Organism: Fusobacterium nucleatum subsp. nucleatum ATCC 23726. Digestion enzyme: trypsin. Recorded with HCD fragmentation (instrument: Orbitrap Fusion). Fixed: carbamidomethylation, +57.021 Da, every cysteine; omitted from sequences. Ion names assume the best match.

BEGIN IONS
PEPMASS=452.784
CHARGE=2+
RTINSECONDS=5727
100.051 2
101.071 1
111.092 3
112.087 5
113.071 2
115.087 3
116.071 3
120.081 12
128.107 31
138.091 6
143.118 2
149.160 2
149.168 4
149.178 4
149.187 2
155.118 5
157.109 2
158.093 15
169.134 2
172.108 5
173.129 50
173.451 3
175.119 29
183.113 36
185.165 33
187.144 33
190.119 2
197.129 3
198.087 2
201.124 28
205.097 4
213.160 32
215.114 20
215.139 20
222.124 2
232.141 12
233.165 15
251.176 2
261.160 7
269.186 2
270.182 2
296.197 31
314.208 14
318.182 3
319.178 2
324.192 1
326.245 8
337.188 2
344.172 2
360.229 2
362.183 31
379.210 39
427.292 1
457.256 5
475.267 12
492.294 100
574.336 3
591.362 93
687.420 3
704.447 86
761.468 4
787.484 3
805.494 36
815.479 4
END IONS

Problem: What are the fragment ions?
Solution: [(175.119, "y(1) +R"), (232.141, "y(2) +G"), (379.210, "y(3) +F"), (492.294, "y(4) +L"), (591.362, "y(5) +V"), (704.447, "y(6) +L"), (805.494, "y(7) +T"), (201.124, "b(2) +VT"), (314.208, "b(3) +L"), (157.109, "y(1)-H2O"), (158.093, "y(1)-NH3"), (215.114, "y(2)-NH3"), (362.183, "y(3)-NH3"), (475.267, "y(4)-NH3"), (574.336, "y(5)-NH3"), (687.420, "y(6)-NH3"), (787.484, "y(7)-H2O"), (183.113, "b(2)-H2O"), (296.197, "b(3)-H2O"), (173.129, "a(2)"), (185.165, "internal-LV-CO"), (187.144, "internal-TL-CO"), (197.129, "internal-TL-H2O"), (205.097, "internal-FG"), (213.160, "internal-LV"), (215.139, "internal-TL"), (233.165, "internal-LF-CO"), (261.160, "internal-LF"), (318.182, "internal-LFG"), (326.245, "internal-LVL"), (360.229, "internal-VLF"), (427.292, "internal-TLVL"), (112.087, "R-NH3 immonium"), (120.081, "F immonium")]

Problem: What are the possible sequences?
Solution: VTLVLFGR (99%)

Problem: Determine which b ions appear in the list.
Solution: b2 and b3.